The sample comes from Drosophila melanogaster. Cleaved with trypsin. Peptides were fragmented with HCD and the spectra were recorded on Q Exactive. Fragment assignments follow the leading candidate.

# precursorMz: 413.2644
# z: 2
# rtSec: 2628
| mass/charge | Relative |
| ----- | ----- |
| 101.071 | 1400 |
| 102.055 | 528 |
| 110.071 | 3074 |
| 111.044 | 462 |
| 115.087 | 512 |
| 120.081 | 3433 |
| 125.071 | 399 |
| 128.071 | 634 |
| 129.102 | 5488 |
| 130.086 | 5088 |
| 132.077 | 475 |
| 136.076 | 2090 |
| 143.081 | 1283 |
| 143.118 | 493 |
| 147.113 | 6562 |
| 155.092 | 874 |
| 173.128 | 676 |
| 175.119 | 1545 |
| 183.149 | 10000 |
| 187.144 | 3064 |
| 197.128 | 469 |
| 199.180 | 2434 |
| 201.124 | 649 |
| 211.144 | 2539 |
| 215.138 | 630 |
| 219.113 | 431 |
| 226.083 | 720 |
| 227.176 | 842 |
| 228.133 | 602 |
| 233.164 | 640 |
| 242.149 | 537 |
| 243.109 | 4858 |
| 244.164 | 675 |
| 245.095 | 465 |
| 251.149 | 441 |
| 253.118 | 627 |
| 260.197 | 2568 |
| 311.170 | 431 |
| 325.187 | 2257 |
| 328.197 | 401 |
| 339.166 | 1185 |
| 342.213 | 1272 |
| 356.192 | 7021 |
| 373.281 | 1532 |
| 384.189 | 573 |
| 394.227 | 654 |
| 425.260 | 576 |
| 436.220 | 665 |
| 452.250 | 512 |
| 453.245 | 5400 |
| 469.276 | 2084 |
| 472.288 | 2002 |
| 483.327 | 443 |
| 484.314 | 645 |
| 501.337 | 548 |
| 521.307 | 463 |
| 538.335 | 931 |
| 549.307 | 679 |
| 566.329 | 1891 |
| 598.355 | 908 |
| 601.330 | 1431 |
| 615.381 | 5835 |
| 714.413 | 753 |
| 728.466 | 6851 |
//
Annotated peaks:
147.11	y1
260.20	y2
373.28	y3
501.34	y4
615.38	y5
728.47	y6
211.14	b2
325.19	b3
453.25	b4
566.33	b5
129.10	y1-H2O
130.09	y1-NH3
483.33	y4-H2O
484.31	y4-NH3
598.36	y5-NH3
436.22	b4-NH3
549.31	b5-NH3
183.15	a2
538.34	a5
199.18	internal-LL-CO
227.18	internal-LL
228.13	internal-LN
242.15	internal-QL
243.11	internal-NQ
356.19	internal-LNQ
469.28	internal-LNQL
101.07	imm Q
Likeliest peptide: PLNQLLK (prob. 99%)
Mods: none
Elemental formula: C38H68N10O10
Explained intensity: 69%
Bonds covered: 6 of 6
From protein: DNA repair protein XRCC1 (XRCC1, Q9UB07)
Taxon: Drosophila melanogaster
Measured neutral mass: 824.514 Da
Residues the ladder does not order: none